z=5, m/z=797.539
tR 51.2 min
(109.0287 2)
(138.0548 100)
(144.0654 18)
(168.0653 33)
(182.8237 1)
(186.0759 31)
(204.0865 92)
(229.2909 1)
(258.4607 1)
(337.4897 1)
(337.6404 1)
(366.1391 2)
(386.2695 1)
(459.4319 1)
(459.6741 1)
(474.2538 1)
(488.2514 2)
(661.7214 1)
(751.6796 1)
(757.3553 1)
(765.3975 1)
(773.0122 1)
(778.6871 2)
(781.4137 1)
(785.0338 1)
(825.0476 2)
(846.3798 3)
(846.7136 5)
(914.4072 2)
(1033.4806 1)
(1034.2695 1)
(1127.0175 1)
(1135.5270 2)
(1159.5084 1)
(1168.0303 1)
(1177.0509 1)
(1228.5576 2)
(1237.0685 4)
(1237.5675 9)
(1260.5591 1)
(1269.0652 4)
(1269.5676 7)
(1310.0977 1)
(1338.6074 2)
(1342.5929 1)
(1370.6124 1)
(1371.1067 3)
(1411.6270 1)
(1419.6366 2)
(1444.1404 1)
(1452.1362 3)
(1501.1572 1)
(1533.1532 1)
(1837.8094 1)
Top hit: no reliable match
Neutral mass: 3982.659 Da

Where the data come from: The sample originates from Mus musculus. Sample details: material: primary lung fibroblasts; tmt channels: control, hypoosmotic, hyperosmotic, low temperature, high temperature (duplicates) mixed in one run. enzyme=trypsin. The instrument in this experiment was Q Exactive; ions were fragmented by HCD.